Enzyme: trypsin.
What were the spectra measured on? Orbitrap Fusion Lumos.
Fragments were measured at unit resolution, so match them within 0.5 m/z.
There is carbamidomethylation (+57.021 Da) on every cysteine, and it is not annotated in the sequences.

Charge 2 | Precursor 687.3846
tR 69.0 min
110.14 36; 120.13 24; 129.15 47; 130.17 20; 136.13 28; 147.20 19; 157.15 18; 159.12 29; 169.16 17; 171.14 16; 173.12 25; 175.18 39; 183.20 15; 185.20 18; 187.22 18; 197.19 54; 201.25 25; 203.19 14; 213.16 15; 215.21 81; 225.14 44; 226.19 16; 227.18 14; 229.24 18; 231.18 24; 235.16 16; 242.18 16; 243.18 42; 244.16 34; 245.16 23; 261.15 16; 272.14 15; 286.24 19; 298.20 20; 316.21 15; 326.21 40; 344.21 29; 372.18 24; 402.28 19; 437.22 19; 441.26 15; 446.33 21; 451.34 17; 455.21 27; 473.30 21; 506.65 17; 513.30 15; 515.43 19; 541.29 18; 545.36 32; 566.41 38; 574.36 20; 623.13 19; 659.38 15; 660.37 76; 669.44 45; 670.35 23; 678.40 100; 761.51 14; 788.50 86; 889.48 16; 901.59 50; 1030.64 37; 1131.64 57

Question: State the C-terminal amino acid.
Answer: R, that is, arginine.

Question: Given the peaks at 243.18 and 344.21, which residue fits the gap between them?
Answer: Observed difference: 101.03. Matching residue: threonine (T). Residue mass: 101.05.

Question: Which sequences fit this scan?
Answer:
#1 [+42.0106]-SLTEIKDVLASR: 0.85
#2 something else: 0.15

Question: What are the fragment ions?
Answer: parent-H2O++ = 678.40, y7+ = 788.50, a2+ = 215.21, y6+ = 660.37, y10+ = 1131.64, y8+ = 901.59, b2-H2O+ = 225.14, b2+ = 243.18, b3-H2O+ = 326.21, y1+ = 175.18, y10++ = 566.41, y9+ = 1030.64, y5+ = 545.36, b3+ = 344.21, b4-H2O+ = 455.21, b4+ = 473.30, y4+ = 446.33, y11++ = 623.13, y1-H2O+ = 157.15, y8++ = 451.34, a3+ or y3-NH3+ = 316.21

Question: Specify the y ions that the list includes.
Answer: y1, y4, y5, y6, y7, y8, y9, y10 and y11.

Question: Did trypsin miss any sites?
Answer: n = 1; after K6.

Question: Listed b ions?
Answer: b2, b3 and b4.

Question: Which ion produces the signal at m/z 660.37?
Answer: Ion: y6+. m/z: 660.37. Corresponds to the last 6 residues (DVLASR), charge 1+.